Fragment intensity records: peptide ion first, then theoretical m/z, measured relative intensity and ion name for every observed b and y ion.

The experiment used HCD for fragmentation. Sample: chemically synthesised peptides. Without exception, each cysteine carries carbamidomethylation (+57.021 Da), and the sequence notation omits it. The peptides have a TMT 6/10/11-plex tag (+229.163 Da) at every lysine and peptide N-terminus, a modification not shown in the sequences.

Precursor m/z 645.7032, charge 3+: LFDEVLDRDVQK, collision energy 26
252.671 2 y2++
302.205 2 y3++
343.254 18 b1
376.276 20 y1
437.769 100 y5++
490.323 5 b2
495.283 3 y6++
504.334 19 y2
551.825 3 y7++
601.359 46 y8++
603.403 20 y3
605.350 60 b3
609.340 13 b8++
665.880 83 y9++
716.388 3 b10++
718.430 11 y4
723.393 5 y10++
734.392 23 b4
780.417 6 b11++
796.928 18 y11++
833.461 11 b5
946.545 4 b6
1061.572 18 b7

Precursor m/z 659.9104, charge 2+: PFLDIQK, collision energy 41
327.223 3 b1
376.276 49 y1
474.291 36 b2
504.334 37 y2
587.375 17 b3
617.418 50 y3
702.402 100 b4
732.445 23 y4
815.486 17 b5
845.529 15 y5
943.545 9 b6
992.598 6 y6

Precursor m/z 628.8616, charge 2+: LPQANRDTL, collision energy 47
132.102 6 y1
233.150 5 y2
343.254 100 b1
440.307 6 b2
455.277 3 b6++
504.278 5 y4
512.790 3 b7++
568.366 29 b3
618.321 5 y5
639.403 10 b4
689.358 8 y6
753.446 6 b5
817.416 5 y7
914.469 38 y8